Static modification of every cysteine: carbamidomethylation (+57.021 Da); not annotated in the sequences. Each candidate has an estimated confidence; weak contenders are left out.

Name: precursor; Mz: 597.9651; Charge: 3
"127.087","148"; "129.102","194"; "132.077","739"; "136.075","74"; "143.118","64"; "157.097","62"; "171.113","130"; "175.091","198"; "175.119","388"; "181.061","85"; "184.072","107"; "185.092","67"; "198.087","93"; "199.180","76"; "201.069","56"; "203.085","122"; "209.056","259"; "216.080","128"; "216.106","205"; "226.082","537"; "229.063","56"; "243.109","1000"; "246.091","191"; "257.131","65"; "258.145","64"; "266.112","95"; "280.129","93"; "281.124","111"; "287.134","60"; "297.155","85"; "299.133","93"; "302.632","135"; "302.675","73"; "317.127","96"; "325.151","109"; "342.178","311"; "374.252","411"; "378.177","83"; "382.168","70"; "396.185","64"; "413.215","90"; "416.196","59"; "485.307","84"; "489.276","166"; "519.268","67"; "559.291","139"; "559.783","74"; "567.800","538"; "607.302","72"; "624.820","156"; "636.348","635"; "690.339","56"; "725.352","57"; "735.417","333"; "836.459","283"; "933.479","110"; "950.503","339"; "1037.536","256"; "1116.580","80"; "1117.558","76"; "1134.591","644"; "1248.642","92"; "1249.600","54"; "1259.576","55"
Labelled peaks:
ion	m/z
y1	175.119
y3	374.252
y4	489.276
y5	636.348
y6	735.417
y7	836.459
y8	950.503
y9	1037.536
y9 2+	519.268
y10	1134.591
y10 2+	567.800
y11	1248.642
y11 2+	624.820
y12 2+	690.339
b2	243.109
b3	342.178
b4	413.215
y8-NH3	933.479
y10-H2O	1116.580
y10-NH3	1117.558
y10-NH3 2+	559.291
b2-NH3	226.082
b3-NH3	325.151
b4-NH3	396.185
int(VA-CO)	143.118
int(PS-CO)	157.097
int(VA)	171.113
int(AM-CO)	175.091
int(PS)	185.092
int(AM)	203.085
int(MN)	246.091
int(NPS-H2O)	281.124
int(NPS)	299.133
int(AMN)	317.127
int(VAMN)	416.196
Candidate: NQVAMNPSNTVFDAKR
Reliability: 99%
Not ruled out: nothing close
Mods: none
Molecular formula: C75H122N24O25S
Calculated mass: 1790.8734 Da
Backbone bonds with an ion: 13 of 15
Protein: Heat shock 70 kDa protein 4 (EmuJ_001085400, A0A068YEZ5)
Stretches of unproven order: N1-Q2, A14-K15

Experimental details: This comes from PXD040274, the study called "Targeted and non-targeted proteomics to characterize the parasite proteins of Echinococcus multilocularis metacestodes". Organism of origin: Echinococcus multilocularis. Experimental condition: material: metacestode vesicle tissue; method: nanoLC C18, Q Exactive, data-dependent label-free. Enzyme used for proteolysis: trypsin. Ion dissociation was performed by HCD.